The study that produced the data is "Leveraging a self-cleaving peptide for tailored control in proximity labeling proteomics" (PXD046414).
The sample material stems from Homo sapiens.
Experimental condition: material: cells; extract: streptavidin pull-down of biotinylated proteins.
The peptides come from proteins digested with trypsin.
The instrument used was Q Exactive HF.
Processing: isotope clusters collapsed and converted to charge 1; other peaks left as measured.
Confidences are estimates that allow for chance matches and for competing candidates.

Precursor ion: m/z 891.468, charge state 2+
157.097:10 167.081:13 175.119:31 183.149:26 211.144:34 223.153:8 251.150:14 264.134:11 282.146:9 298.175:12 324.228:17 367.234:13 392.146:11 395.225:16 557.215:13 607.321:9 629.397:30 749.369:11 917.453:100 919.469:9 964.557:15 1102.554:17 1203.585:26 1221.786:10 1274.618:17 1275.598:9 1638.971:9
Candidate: PSPLLATGQPAGSEDLTK (0.90)
Mods: none | Calculated mass: 1780.9207 Da | Intensity explained: 66% | Bonds covered: 7 of 17 | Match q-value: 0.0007 | Residues the ladder does not order: P1-P3, G8-Q9, P10-A11, G12-K18
Interpreted peaks: 157.097 a2, 167.081 b2-18, 183.149 internal-PL-28, 211.144 internal-PL, 264.134 b3-18, 282.146 b3, 298.175 internal-SPL, 324.228 internal-PLL, 367.234 a4, 395.225 b4, 749.369 y7, 917.453 y9, 1102.554 y11, 1203.585 y12, 1274.618 y13